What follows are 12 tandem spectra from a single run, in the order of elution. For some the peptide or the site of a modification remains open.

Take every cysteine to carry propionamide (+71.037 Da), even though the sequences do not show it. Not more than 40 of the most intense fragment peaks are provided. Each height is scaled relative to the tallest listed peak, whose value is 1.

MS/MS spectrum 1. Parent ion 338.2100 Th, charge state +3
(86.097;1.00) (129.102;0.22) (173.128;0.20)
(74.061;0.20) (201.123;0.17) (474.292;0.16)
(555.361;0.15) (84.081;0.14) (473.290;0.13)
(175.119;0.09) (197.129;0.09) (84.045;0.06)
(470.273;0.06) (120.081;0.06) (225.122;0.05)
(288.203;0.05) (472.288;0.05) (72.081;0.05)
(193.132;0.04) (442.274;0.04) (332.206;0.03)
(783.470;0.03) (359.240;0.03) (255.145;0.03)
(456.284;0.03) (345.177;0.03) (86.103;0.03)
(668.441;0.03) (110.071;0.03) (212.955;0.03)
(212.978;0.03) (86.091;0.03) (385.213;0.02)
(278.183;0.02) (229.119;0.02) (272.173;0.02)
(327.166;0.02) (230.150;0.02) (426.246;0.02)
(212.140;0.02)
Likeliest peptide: TKDIIT[-18.0106]AIR
Conf.: 90%
Could also be: n/a
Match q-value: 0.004 | Species: Bos taurus
Peak identities: 74.06 a1, 84.08 immonium K-NH3, 86.10 immonium L/I, 175.12 y1, 197.13 internal-IT[-18.0106], 201.12 internal-DI-CO, 212.14 b2-H2O, 229.12 internal-DI, 230.15 b2, 278.18 y5 2+, 288.20 y2, 327.17 b3-H2O, 332.21 parent-H2O 3+, 345.18 b3, 359.24 y3, 442.27 y4, 456.28 y8 2+, 555.36 y5, 668.44 y6, 783.47 y7

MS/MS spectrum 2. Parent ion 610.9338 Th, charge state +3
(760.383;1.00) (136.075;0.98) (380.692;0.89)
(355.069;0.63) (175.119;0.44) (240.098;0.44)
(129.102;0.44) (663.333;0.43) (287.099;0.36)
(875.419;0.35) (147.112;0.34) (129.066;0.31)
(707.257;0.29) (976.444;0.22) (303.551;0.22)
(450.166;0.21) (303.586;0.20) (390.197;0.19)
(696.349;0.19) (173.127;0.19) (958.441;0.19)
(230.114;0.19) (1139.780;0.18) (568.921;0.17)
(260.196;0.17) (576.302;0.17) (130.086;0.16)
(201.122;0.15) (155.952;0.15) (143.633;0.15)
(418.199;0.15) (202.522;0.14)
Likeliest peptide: EQYN[+0.9840]GNFTDPSSVNEK picked at isotope +1
Conf.: 75%
Could also be: EQYNGN[+0.9840]FTDPSSVNEK picked at isotope +1 (prob. 15%)
Species: Bos taurus
Peak identities under the best match: 129.10 y1-H2O, 130.09 y1-NH3, 136.08 immonium Y, 147.11 y1, 230.11 a2, 240.10 b2-H2O, 287.10 internal-N[+0.9840]GN, 380.69 y7 2+, 390.20 y3, 576.30 y5, 663.33 y6, 707.26 b6, 760.38 y7, 875.42 y8, 958.44 y9-H2O, 976.44 y9

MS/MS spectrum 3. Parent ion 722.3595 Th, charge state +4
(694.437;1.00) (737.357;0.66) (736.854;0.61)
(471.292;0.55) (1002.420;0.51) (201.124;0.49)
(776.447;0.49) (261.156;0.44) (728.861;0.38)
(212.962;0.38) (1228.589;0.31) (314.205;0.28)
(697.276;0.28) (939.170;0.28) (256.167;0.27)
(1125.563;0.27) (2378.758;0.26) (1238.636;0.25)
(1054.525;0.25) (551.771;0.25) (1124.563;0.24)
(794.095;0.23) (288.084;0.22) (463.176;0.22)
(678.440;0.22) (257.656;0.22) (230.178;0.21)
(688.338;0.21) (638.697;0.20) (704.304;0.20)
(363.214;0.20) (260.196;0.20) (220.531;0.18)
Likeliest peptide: LAAAEQYHQILCPGPSQDDPAHPLNK picked at isotope +2
Conf.: 90%
Could also be: n/a
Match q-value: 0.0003 | Species: Bos taurus
Peak identities: 256.17 b3, 261.16 y2, 471.29 y4, 688.34 y13 2+, 736.85 y14 2+, 737.36 y14 2+ isotope, 776.45 y7, 1125.56 b10, 1238.64 b11

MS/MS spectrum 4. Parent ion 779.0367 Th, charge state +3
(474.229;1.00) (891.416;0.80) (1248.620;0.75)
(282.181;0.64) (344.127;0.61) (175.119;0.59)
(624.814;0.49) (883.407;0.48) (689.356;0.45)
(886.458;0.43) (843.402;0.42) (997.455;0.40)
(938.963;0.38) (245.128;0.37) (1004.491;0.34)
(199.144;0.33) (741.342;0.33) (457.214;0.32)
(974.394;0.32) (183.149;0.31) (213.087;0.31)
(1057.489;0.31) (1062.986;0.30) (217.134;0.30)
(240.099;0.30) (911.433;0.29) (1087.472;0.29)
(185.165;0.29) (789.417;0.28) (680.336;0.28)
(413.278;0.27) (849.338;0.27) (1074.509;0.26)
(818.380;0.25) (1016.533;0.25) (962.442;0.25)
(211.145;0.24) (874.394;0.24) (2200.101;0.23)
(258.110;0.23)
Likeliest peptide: IPMDIMEQQ[+0.9840]PFLSDSKPSDR
Conf.: 55%
Could also be: IPMDIMEQ[+0.9840]QPFLSDSKPSDR (prob. 40%)
Same sequence; the site is what is uncertain.
Species: Bos taurus
Peak identities under the best match: 175.12 y1, 183.15 a2, 211.15 b2, 217.13 internal-PF-CO, 240.10 internal-EQ-H2O, 245.13 internal-PF, 258.11 internal-EQ, 344.13 internal-PMD, 457.21 b4, 474.23 y4, 624.81 y11 2+, 680.34 y12-H2O 2+, 689.36 y6, 741.34 y19 3+, 874.39 y8-NH3, 883.41 y15 2+, 891.42 y8, 997.46 y17 2+, 1004.49 y9, 1062.99 y18 2+, 1087.47 b9, 1248.62 y11

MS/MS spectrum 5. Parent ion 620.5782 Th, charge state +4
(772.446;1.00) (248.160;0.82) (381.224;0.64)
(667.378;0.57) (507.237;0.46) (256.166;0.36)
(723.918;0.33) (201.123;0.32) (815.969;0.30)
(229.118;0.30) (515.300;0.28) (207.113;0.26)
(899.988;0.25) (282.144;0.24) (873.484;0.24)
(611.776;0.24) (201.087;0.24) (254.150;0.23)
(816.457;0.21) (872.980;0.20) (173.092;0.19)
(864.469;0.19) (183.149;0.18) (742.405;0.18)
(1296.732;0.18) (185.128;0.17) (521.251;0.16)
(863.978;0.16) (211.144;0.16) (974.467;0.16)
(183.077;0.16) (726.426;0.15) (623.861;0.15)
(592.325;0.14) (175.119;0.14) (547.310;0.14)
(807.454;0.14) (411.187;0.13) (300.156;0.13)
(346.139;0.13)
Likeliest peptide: EAVESFANSPLSYRPVAIALDTK picked at isotope +1
Conf.: 90%
Could also be: n/a
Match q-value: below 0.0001 | Species: Bos taurus
Peak identities: 173.09 a2, 183.08 b2-H2O, 183.15 internal-PL-CO, 185.13 internal-AI, 201.09 b2, 201.12 internal-LS, 211.14 internal-PL, 229.12 internal-VE, 248.16 y2, 256.17 internal-AIA, 282.14 b3-H2O, 300.16 b3, 411.19 b4-H2O, 515.30 y14 3+, 547.31 y5, 623.86 y11 2+, 667.38 y12 2+, 723.92 y13 2+, 772.45 y14 2+, 807.45 y15-NH3 2+, 815.97 y15 2+, 863.98 y16-H2O 2+, 864.47 y16-NH3 2+, 872.98 y16 2+, 873.48 y16 2+ isotope, 899.99 y17-NH3 2+

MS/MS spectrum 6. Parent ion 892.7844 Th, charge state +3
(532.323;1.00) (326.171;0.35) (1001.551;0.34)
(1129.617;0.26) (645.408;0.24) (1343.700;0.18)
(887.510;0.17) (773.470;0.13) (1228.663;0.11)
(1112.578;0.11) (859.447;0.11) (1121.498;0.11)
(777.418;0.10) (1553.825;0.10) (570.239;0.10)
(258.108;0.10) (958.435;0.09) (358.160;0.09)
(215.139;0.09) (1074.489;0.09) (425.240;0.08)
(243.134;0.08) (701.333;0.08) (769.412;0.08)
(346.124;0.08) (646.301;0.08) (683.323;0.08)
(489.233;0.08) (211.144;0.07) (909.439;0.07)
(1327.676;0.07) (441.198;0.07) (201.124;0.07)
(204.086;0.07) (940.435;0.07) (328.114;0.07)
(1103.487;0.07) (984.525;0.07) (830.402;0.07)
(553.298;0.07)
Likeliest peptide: LEDETIQEYPIDVQNNQLPFLR picked at isotope +2
Conf.: 99%
Could also be: n/a
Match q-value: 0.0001 | Species: Bos taurus
Peak identities: 211.14 internal-PI, 215.14 a2, 243.13 b2, 258.11 internal-QE, 326.17 internal-PID, 328.11 internal-DET-H2O, 346.12 internal-DET, 358.16 b3, 425.24 internal-PIDV, 489.23 internal-YPID, 532.32 y4, 553.30 internal-PIDVQ, 570.24 b5-H2O, 645.41 y5, 683.32 b6-H2O, 701.33 b6, 773.47 y6, 777.42 y13 2+, 887.51 y7, 940.44 b8-H2O, 958.44 b8, 984.53 y8-NH3, 1001.55 y8, 1103.49 b9-H2O, 1112.58 y9-NH3, 1121.50 b9, 1129.62 y9, 1343.70 y11, 1553.83 y13

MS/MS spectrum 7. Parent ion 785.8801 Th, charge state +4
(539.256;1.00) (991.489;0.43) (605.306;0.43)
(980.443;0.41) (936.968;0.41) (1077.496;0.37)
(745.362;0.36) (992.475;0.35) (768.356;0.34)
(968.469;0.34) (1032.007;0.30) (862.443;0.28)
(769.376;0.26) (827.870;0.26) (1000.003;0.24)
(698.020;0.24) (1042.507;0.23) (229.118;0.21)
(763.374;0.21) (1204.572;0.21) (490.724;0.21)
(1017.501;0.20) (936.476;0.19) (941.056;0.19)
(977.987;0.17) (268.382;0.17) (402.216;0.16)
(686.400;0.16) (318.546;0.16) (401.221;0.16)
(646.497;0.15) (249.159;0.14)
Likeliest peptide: RYLGDASVEPDPLRM[+15.9949]PTFPPDYGFPER picked at isotope +2
Conf.: 85%
Could also be: n/a
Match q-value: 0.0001 | Species: Bos taurus
Peak identities: 229.12 internal-VE, 401.22 y3, 490.72 y8 2+, 539.26 y9 2+, 605.31 b5, 745.36 b7-H2O, 763.37 b7, 768.36 y6, 769.38 parent-CH4SO 4+, 862.44 b8, 936.48 y16-CH4SO 2+, 968.47 y16 2+, 980.44 y8, 991.49 b9, 1077.50 y9

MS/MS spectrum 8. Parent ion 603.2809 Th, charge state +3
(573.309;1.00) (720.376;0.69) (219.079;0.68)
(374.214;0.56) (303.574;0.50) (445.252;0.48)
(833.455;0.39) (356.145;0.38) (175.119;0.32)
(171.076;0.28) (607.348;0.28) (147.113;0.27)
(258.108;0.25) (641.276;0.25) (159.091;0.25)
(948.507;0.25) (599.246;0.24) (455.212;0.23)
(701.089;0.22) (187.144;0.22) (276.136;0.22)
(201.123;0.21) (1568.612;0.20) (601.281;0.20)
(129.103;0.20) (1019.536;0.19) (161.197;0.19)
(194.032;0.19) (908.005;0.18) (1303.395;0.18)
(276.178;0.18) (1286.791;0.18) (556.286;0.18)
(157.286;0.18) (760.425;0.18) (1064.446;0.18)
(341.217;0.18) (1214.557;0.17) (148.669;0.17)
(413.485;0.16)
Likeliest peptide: DMSPEEVADLFQAAQR picked at isotope +1
Conf.: 99%
Could also be: n/a
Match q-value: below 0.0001 | Species: Bos taurus
Peak identities: 175.12 y1, 219.08 a2, 276.14 internal-FQ, 356.15 internal-PEE, 374.21 y3, 445.25 y4, 455.21 internal-PEEV, 556.29 y5-NH3, 573.31 y5, 641.28 internal-PEEVAD, 720.38 y6, 833.46 y7, 1019.54 y9

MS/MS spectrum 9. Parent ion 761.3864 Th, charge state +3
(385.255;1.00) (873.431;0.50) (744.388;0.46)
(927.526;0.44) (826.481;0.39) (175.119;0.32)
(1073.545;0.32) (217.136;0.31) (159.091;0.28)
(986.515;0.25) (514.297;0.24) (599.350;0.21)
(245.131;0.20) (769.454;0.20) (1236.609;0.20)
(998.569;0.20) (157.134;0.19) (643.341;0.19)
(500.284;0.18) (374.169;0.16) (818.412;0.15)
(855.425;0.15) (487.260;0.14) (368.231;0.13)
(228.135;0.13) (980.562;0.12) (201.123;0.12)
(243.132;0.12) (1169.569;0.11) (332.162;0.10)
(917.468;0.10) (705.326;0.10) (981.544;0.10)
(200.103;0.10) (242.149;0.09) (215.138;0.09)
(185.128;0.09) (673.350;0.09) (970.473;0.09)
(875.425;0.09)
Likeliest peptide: MLSPFELVQYSLETEEPLR picked at isotope +1
Conf.: 99%
Could also be: n/a
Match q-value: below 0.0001 | Species: Bos taurus
Peak identities: 175.12 y1, 201.12 internal-LS, 215.14 internal-EL-CO, 217.14 a2, 228.14 internal-VQ, 243.13 internal-EL, 245.13 b2, 332.16 b3, 368.23 y3-NH3, 374.17 internal-PFE, 385.26 y3, 514.30 y4, 643.34 y5, 705.33 b6, 744.39 y6, 818.41 b7, 855.43 y7-H2O, 873.43 y7, 986.52 y8, 1073.55 y9, 1236.61 y10

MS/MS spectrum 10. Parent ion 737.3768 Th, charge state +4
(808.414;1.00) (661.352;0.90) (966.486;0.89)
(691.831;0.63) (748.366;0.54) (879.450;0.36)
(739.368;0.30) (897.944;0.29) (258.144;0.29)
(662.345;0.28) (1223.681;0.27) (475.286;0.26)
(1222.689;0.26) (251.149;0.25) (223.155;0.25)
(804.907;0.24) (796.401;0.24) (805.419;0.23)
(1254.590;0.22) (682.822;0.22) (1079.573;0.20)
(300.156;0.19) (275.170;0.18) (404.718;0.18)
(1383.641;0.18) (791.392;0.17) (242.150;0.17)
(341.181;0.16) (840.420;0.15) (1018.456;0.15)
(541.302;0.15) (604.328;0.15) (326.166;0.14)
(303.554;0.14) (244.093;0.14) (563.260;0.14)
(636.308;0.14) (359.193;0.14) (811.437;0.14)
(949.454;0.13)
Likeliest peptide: SGLTTVSQHDIDQLLADAISAFGESLQK picked at isotope +2
Conf.: 99%
Could also be: n/a
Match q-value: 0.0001 | Species: Bos taurus
Peak identities: 242.15 internal-QL, 244.09 internal-DQ, 258.14 b3, 275.17 y2, 300.16 internal-LAD, 341.18 b4-H2O, 359.19 b4, 404.72 y7 2+, 475.29 y4, 541.30 b6-H2O, 604.33 y5, 661.35 y6, 682.82 b13-H2O 2+, 691.83 b13 2+, 739.37 b14-H2O 2+, 748.37 b14 2+, 791.39 y7-NH3, 796.40 b15-NH3 2+, 804.91 b15 2+, 808.41 y7, 840.42 b16 2+, 879.45 y8, 897.94 b17 2+, 949.45 y9-NH3, 966.49 y9, 1079.57 y10, 1254.59 b12

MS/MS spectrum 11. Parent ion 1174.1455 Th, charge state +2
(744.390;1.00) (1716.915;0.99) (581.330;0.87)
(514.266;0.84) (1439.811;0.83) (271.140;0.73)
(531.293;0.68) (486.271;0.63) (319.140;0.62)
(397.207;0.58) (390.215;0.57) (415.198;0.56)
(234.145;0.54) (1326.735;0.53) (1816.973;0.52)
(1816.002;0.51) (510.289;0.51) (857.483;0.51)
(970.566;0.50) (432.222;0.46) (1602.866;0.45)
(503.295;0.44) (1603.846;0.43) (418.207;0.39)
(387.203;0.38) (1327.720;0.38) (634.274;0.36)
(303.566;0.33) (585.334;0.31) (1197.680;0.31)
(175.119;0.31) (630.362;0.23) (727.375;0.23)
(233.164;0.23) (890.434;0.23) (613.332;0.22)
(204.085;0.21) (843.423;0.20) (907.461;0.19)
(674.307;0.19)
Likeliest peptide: VGNFLVNYLENILLYALYSK picked at isotope +1
Conf.: 99%
Could also be: n/a
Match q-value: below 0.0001
Peak identities: 234.15 y2, 271.14 b3, 319.14 internal-GNF, 390.22 a4, 397.21 y3, 418.21 b4, 432.22 internal-GNFL, 503.30 a5, 510.29 y4, 514.27 b5-NH3, 531.29 b5, 581.33 y5, 613.33 b6-NH3, 630.36 b6, 727.38 b7-NH3, 744.39 b7, 857.48 y7, 890.43 b8-NH3, 907.46 b8, 970.57 y8, 1197.68 y10, 1326.74 y11, 1439.81 y12, 1602.87 b14, 1716.92 y14, 1816.00 y15

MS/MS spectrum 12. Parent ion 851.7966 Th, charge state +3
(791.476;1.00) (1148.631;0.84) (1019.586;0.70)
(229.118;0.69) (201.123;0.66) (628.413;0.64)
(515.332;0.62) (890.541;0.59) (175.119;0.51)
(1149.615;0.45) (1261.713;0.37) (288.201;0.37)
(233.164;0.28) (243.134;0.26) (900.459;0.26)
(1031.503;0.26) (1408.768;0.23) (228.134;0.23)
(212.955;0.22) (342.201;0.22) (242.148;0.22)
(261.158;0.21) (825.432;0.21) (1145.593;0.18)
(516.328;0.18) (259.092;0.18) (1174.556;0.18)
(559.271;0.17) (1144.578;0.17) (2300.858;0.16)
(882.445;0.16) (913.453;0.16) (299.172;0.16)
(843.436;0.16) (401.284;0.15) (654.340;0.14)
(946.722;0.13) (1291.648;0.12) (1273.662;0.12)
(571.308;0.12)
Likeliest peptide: DLIQTTEVMLFIEEVYLNLLR picked at isotope +1
Conf.: 99%
Could also be: n/a
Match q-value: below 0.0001 | Species: Bos taurus
Peak identities: 175.12 y1, 201.12 a2, 228.13 internal-LN, 229.12 b2, 233.16 internal-LF-CO, 242.15 internal-IQ, 243.13 internal-IE, 259.09 internal-EE, 261.16 internal-LF, 288.20 y2, 342.20 b3, 401.28 y3, 515.33 y4, 571.31 b5, 628.41 y5, 654.34 b6-H2O, 791.48 y6, 882.45 b8-H2O, 890.54 y7, 900.46 b8, 1019.59 y8, 1031.50 b9, 1144.58 b10, 1148.63 y9, 1261.71 y10, 1273.66 b11-H2O, 1291.65 b11, 1408.77 y11

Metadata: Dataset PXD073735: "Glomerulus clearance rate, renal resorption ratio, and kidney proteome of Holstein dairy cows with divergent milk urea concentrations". The sample originates from Bos taurus. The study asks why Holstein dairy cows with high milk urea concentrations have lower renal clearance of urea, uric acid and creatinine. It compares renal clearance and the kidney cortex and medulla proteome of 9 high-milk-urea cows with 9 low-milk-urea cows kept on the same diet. Cleaved with trypsin. Analysis was carried out on Q Exactive HF.